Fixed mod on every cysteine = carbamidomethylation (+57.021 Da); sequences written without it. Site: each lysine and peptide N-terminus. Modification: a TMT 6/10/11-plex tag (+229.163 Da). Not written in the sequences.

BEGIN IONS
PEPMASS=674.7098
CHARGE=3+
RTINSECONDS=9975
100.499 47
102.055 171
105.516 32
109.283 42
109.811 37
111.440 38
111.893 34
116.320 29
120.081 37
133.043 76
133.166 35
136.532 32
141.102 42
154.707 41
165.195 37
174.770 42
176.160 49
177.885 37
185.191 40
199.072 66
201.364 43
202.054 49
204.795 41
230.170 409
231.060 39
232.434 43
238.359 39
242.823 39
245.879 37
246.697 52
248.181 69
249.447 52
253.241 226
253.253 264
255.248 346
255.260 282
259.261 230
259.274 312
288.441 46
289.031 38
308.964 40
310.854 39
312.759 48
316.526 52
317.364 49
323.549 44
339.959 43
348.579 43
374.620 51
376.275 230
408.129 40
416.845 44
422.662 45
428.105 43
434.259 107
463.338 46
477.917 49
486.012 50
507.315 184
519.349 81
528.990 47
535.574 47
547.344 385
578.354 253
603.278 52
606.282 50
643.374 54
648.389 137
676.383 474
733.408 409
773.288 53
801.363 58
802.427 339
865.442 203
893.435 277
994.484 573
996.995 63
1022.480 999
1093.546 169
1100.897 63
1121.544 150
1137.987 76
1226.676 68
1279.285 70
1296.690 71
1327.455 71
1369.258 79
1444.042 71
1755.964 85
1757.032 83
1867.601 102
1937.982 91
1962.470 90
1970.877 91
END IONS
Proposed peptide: FGLEGCEVLIPAMK [confident]
PTMs: only the fixed ones
Molecular formula: C86[13C]8H154N18[15N]2O24S2
Calculated monoisotopic mass: 2021.1095 Da
Share of listed intensity explained: 49%
Backbone bonds with an ion: 10 of 13
Protein match: 2-oxoglutarate dehydrogenase, mitochondrial (MGAL_10B090584, A0A8B6D0A9)
Residues: 253-266
Protein's organism: Mytilus galloprovincialis
Observed mass: 2021.108 Da
Stretches of unproven order: F1-G2, L9-P11
Peak annotations:
102.055 → E immonium
120.081 → F immonium
133.043 → C(cam) immonium
230.170 → intact tag
376.275 → y1
434.259 → b2
507.315 → y2
519.349 → a3
547.344 → b3
578.354 → y3
648.389 → a4
676.383 → b4
733.408 → b5
865.442 → a6
893.435 → b6
994.484 → a7
1022.480 → b7
1093.546 → a8
1121.544 → b8

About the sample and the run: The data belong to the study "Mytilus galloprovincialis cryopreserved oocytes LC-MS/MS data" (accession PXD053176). Sample: Mytilus galloprovincialis. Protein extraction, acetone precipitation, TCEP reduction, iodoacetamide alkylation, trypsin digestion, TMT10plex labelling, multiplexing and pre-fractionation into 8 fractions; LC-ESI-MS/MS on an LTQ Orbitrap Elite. Conditions of this sample: material: oocytes; multiplexed conditions: seawater control, DMSO 1.5 M, ethylene glycol 1.5 M, each cryoprotectant with flash freezing or monitored slow freezing; fraction: 7. The protein sample was treated with trypsin for digestion. Acquisition was done on LTQ Orbitrap Elite.